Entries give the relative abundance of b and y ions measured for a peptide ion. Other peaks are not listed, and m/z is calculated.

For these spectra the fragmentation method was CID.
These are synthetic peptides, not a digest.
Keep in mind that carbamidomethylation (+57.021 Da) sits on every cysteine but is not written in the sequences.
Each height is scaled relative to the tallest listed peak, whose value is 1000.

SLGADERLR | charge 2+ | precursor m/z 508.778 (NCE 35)
```text
175.119 [347] = y1
201.123 [265] = b2
258.145 [204] = b3
288.203 [367] = y2
329.182 [82] = b4
344.690 [122] = y5^2
380.209 [163] = y6^2
408.720 [816] = y7^2
421.722 [20] = b8^2
444.209 [959] = b5
465.262 [224] = y8^2
573.251 [1000] = b6
688.374 [184] = y5
729.353 [286] = b7
759.411 [41] = y6
816.432 [286] = y7
842.437 [469] = b8
```

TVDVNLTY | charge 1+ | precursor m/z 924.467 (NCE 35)
```text
283.129 [37] = y2
316.150 [49] = b3
396.213 [25] = y3
415.219 [62] = b4
510.256 [161] = y4
529.262 [198] = b5
609.324 [148] = y5
642.346 [1000] = b6
724.351 [123] = y6
743.393 [901] = b7
```

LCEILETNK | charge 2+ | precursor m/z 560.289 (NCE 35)
```text
246.127 [40] = y4^2
261.156 [30] = y2
274.122 [320] = b2
362.203 [150] = y3
403.165 [210] = b3
491.246 [260] = y4
503.747 [230] = y8^2
516.249 [240] = b4
604.330 [380] = y5
629.333 [110] = b5
717.414 [320] = y6
758.375 [110] = b6
846.457 [1000] = y7
859.423 [30] = b7
973.466 [20] = b8
1006.487 [60] = y8
```

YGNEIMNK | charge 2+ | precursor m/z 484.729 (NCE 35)
```text
147.113 [120] = y1
221.092 [340] = b2
253.144 [20] = y4^2
261.156 [560] = y2
317.665 [30] = y5^2
335.135 [200] = b3
374.687 [200] = y6^2
392.196 [950] = y3
403.197 [70] = y7^2
464.178 [530] = b4
505.280 [890] = y4
577.262 [370] = b5
634.323 [490] = y5
708.302 [580] = b6
748.366 [1000] = y6
805.387 [930] = y7
822.345 [320] = b7
```

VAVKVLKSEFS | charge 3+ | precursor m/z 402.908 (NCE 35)
```text
171.113 [210] = b2
253.118 [40] = y2
270.181 [30] = b3
305.718 [40] = b6^2
355.690 [30] = y6^2
369.765 [30] = b7^2
382.161 [60] = y3
469.193 [60] = y4
477.803 [60] = b9^2
497.345 [40] = b5
518.805 [1000] = y9^2
551.337 [310] = b10^2
554.324 [860] = y10^2
597.288 [60] = y5
610.429 [330] = b6
710.372 [30] = y6
809.440 [60] = y7
```

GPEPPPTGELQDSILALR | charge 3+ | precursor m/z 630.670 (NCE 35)
```text
284.124 [160] = b3
288.203 [100] = y2
293.208 [10] = y5^2
336.724 [10] = y6^2
359.240 [350] = y3
381.177 [40] = b4
394.237 [10] = y7^2
458.267 [120] = y8^2
472.324 [1000] = y4
478.230 [70] = b5
514.809 [90] = y9^2
575.282 [10] = b6
579.330 [170] = y10^2
585.408 [260] = y5
607.841 [70] = y11^2
658.364 [30] = y12^2
672.440 [180] = y6
706.891 [40] = y13^2
733.352 [40] = b8
755.417 [50] = y14^2
787.467 [360] = y7
803.944 [240] = y15^2
862.394 [40] = b9
915.526 [80] = y8
916.991 [30] = y17^2
975.478 [30] = b10
1157.652 [20] = y10
1214.674 [20] = y11
```

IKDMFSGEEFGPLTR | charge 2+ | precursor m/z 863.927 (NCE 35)
```text
276.167 [20] = y2
357.213 [70] = b3
389.251 [30] = y3
390.191 [20] = b7^2
474.743 [20] = y8^2
486.303 [210] = y4
488.254 [70] = b4
503.254 [10] = y9^2
519.234 [30] = b9^2
543.325 [390] = y5
546.770 [20] = y10^2
592.768 [30] = b10^2
620.304 [40] = y11^2
621.279 [20] = b11^2
635.322 [220] = b5
669.805 [10] = b12^2
685.824 [30] = y12^2
690.393 [440] = y6
722.354 [180] = b6
726.347 [40] = b13^2
743.338 [40] = y13^2
776.871 [40] = b14^2
779.376 [120] = b7
807.385 [450] = y14^2
819.436 [400] = y7
908.418 [150] = b8
948.479 [140] = y8
1005.500 [560] = y9
1037.461 [220] = b9
1092.532 [1000] = y10
1184.529 [190] = b10
1239.600 [470] = y11
1241.551 [240] = b11
1338.604 [30] = b12
1370.641 [260] = y12
1451.688 [70] = b13
1485.668 [500] = y13
1552.735 [60] = b14
```

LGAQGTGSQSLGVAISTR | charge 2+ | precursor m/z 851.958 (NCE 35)
```text
276.167 [30] = y2
363.199 [460] = y3
370.208 [80] = b4
427.230 [30] = b5
476.283 [280] = y4
528.278 [30] = b6
547.320 [1000] = y5
585.299 [20] = b7
588.323 [10] = y12^2
646.388 [140] = y6
667.357 [30] = y14^2
672.331 [30] = b8
703.410 [870] = y7
731.386 [190] = y15^2
766.905 [190] = y16^2
795.416 [80] = y17^2
800.390 [100] = b9
816.494 [320] = y8
887.422 [60] = b10
903.526 [530] = y9
1000.506 [200] = b11
1031.584 [220] = y10
1057.527 [30] = b12
1118.616 [240] = y11
1156.596 [340] = b13
1175.638 [510] = y12
1227.633 [140] = b14
1276.686 [200] = y13
1333.707 [430] = y14
1340.717 [340] = b15
1427.749 [50] = b16
1528.797 [20] = b17
```

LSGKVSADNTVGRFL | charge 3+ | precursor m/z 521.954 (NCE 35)
```text
201.123 [47] = b2
279.170 [23] = y2
296.184 [116] = y5^2
346.708 [35] = y6^2
379.706 [23] = b8^2
386.240 [47] = b4
403.730 [23] = y7^2
435.271 [23] = y3
436.727 [81] = b9^2
461.243 [23] = y8^2
485.308 [47] = b5
487.251 [360] = b10^2
492.293 [1000] = y4
496.762 [23] = y9^2
536.785 [279] = b11^2
572.340 [23] = b6
591.361 [442] = y5
643.377 [93] = b7
682.370 [105] = y13^2
692.409 [47] = y6
716.881 [663] = b14^2
725.886 [93] = y14^2
758.404 [81] = b8
872.447 [81] = b9
973.495 [70] = b10
```

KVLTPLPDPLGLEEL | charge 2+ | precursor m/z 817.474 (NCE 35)
```text
341.255 [60] = b3
390.187 [20] = y3
442.302 [120] = b4
481.289 [20] = b9^2
503.271 [30] = y4
537.832 [10] = b10^2
539.355 [40] = b5
560.293 [30] = y5
566.342 [20] = b11^2
622.884 [50] = b12^2
652.439 [270] = b6
673.377 [60] = y6
687.406 [250] = b13^2
749.492 [100] = b7
751.927 [1000] = b14^2
770.429 [210] = y7
864.519 [180] = b8
885.456 [30] = y8
961.572 [30] = b9
982.509 [280] = y9
1074.656 [180] = b10
1095.593 [20] = y10
1131.677 [70] = b11
1192.646 [270] = y11
1244.761 [210] = b12
1293.694 [160] = y12
1373.804 [130] = b13
1406.778 [50] = y13
1505.846 [20] = y14
```

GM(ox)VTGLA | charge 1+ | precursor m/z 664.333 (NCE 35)
```text
304.133 [10] = b3
361.208 [50] = y4
405.180 [70] = b4
460.277 [50] = y5
462.202 [60] = b5
575.286 [1000] = b6
```

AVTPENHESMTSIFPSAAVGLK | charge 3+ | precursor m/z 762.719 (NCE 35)
```text
244.166 [10] = y5^2
272.160 [20] = b3
317.218 [10] = y3
371.727 [110] = y8^2
416.287 [20] = y4
445.261 [180] = y9^2
483.220 [20] = b9^2
487.324 [20] = y5
498.256 [10] = b5
501.803 [30] = y10^2
545.319 [30] = y11^2
548.740 [30] = b10^2
558.361 [30] = y6
595.843 [50] = y12^2
599.264 [100] = b11^2
612.299 [20] = b6
642.780 [160] = b12^2
645.393 [80] = y7
661.363 [20] = y13^2
699.322 [370] = b13^2
704.879 [60] = y14^2
742.446 [1000] = y8
749.358 [40] = b7
772.856 [40] = b14^2
821.383 [40] = b15^2
864.898 [40] = b16^2
878.400 [20] = b8
889.514 [770] = y9
894.951 [30] = y17^2
900.417 [40] = b17^2
935.936 [20] = b18^2
959.472 [30] = y18^2
965.432 [60] = b9
985.470 [50] = b19^2
1002.598 [70] = y10
1007.999 [90] = y19^2
1013.981 [50] = b20^2
1058.523 [110] = y20^2
1070.523 [60] = b21^2
1089.630 [40] = y11
1096.473 [40] = b10
1108.057 [20] = y21^2
1197.521 [30] = b11
1284.552 [20] = b12
1397.637 [50] = b13
1544.705 [20] = b14
```

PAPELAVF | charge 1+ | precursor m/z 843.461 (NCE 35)
```text
395.193 [130] = b4
449.276 [20] = y4
508.277 [160] = b5
579.314 [630] = b6
675.371 [410] = y6
678.382 [1000] = b7
746.408 [20] = y7
```

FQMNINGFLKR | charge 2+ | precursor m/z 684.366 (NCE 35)
```text
276.134 [419] = b2
303.214 [129] = y2
407.175 [65] = b3
416.298 [194] = y3
424.261 [65] = y7^2
481.283 [97] = y8^2
521.218 [194] = b4
546.803 [516] = y9^2
563.366 [161] = y4
597.310 [129] = b10^2
610.832 [226] = y10^2
620.388 [774] = y5
634.302 [323] = b5
734.431 [968] = y6
748.345 [65] = b6
805.366 [65] = b7
847.515 [355] = y7
952.435 [97] = b8
961.558 [645] = y8
1065.519 [129] = b9
1092.598 [1000] = y9
1193.614 [226] = b10
1220.657 [65] = y10
```